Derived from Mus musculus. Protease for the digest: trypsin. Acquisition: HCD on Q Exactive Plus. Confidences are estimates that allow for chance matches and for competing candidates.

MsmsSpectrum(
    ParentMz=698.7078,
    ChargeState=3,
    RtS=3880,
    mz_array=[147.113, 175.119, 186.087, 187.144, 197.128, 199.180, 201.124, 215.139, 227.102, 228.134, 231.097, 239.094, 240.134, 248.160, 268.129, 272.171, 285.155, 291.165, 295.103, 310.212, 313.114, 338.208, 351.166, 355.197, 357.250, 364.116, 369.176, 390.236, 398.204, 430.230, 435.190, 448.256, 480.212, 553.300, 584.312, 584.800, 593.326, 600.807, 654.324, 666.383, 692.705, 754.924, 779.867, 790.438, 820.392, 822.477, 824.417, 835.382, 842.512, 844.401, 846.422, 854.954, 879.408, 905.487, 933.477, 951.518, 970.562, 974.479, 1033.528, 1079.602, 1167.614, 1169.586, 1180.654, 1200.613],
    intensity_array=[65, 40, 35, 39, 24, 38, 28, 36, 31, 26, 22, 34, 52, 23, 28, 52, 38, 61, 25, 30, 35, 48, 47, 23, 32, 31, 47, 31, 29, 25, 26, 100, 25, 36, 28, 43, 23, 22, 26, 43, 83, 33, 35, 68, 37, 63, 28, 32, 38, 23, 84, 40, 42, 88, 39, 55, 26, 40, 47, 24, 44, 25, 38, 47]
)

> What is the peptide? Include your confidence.
QGVTEAAEKTKEGVLYVGSK 99%

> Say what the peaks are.
905.49 y(17)^2, 692.71 prec-H2O^3, 790.44 y(15)^2, 147.11 y(1), 822.48 y(8), 291.17 y(3), 951.52 y(9), 369.18 b(4)-NH3, 666.38 y(6), 854.95 y(16)^2, 285.16 b(3), 1180.65 y(11), 553.30 y(5), 186.09 b(2), 754.92 y(14)^2, 390.24 y(4), 268.13 b(3)-NH3, 430.23 int. AEKT, 1079.60 y(10)

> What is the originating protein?
Beta-synuclein (Sncb, Q91ZZ3), residues 24 to 43.